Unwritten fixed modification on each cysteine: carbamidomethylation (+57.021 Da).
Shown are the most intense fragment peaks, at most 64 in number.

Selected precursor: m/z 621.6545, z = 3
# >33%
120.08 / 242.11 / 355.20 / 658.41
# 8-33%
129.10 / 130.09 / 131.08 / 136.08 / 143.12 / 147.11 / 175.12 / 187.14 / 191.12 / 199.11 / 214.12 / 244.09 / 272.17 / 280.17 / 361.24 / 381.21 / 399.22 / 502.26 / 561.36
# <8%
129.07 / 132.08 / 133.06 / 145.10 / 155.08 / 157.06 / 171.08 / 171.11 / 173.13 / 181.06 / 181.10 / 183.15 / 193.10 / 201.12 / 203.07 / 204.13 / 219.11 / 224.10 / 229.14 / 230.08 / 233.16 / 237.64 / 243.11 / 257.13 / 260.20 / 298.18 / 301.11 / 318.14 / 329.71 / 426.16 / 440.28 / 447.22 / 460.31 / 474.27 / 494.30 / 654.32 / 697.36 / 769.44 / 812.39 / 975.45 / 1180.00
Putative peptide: (+26.02)-SQIFSTASDNQPTVTIK
Chance of being right: 90%
Modifications: an acetaldehyde adduct on the N-terminus | Monoisotopic mass: 1861.9422 Da | Explained intensity: 65% | Cleavages seen: 9 of 16 | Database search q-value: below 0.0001 | Protein: Endoplasmic reticulum chaperone BiP (HSPA5, P11021) | Position in protein: 448-464 | Organism: Homo sapiens | Observed mass: 1861.942 Da | Order not shown by the fragments: S1-Q2, S5-Q11
Peaks accounted for:
- immonium F, 120.08
- y1-H2O, 129.10
- y1-NH3, 130.09
- y1, 147.11
- int PT-CO, 171.11
- int TV-CO, 173.13
- int PT-H2O, 181.10
- int PT, 199.11
- int TV, 201.12
- int SD, 203.07
- a2, 214.12
- b2-H2O, 224.10
- int DN, 230.08
- b2, 242.11
- int NQ, 243.11
- y2, 260.20
- int PTV-H2O, 280.17
- int PTV, 298.18
- y6²⁺, 329.71
- b3, 355.20
- y3, 361.24
- int PTVT, 399.22
- y4, 460.31
- a4, 474.27
- b4, 502.26
- y5, 561.36
- y6, 658.41
- y7-NH3, 769.44

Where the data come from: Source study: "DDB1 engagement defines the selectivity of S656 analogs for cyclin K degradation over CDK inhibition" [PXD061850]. Source species: Homo sapiens. Conditions of this sample: strain: OCI-AML5; material: cells. Proteins were subjected to digestion with trypsin. The fragmentation method was HCD, and the measurements were made on Q Exactive HF.